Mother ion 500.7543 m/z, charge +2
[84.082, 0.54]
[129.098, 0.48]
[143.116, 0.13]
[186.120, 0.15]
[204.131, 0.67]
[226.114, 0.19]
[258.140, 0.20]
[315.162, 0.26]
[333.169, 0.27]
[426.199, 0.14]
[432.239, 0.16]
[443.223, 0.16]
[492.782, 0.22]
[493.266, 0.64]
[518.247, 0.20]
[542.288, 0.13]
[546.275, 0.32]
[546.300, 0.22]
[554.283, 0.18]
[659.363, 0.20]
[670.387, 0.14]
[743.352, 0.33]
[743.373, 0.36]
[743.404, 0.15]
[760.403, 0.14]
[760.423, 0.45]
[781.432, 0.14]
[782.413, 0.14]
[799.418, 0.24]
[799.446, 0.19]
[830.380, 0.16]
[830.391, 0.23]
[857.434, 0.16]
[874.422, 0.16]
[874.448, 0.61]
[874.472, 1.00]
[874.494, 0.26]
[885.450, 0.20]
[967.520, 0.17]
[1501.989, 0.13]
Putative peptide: GLSPQE(+57.02)ANK
P(correct): 20%
Next best: GLSPQEANK(+57.02), probability 15%; another sequence or form, probability 65%
Neutral mass: 999.494 Da
Matched peaks for the first candidate: 84.08 imm. K-NH3, 143.12 a2, 258.14 b3, 315.16 y3-NH3, 518.25 y4, 743.37 y6, 830.39 y7

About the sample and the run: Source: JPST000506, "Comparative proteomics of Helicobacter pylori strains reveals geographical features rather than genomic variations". Experimental condition: organism: Helicobacter pylori. Protein cleavage by trypsin.